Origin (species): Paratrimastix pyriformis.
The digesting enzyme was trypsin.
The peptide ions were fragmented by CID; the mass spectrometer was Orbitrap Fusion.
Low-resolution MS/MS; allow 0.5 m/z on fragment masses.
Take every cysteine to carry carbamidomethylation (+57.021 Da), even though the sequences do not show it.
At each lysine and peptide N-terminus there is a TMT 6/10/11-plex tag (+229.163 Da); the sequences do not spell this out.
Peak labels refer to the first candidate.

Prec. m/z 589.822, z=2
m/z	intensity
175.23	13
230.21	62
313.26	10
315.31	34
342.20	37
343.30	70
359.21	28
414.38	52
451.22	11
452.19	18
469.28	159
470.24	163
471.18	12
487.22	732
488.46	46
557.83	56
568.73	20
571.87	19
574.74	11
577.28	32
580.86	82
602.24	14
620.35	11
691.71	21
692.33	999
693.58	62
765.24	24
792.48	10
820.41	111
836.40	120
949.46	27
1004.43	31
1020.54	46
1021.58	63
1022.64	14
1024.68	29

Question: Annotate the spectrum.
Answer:
  315.31 a1
  342.20 y3-NH3
  343.30 b1
  359.21 y3
  414.38 b2
  469.28 y4-H2O
  470.24 y4-NH3
  471.18 y4-NH3 iso1
  487.22 y4
  577.28 b3
  580.86 parent-H2O++
  692.33 b4
  765.24 y6
  820.41 b5
  836.40 y7
  1004.43 b7

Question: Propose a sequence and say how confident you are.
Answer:
1. IAYDQPSR (0.99)

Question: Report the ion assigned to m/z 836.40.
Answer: The peak at m/z 836.40 is y7: the last 7 residues (AYDQPSR), charge 1+.

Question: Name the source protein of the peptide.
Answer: Thioredoxin domain-containing protein (PAPYR_4644, A0ABQ8UM47), residues 621 to 628.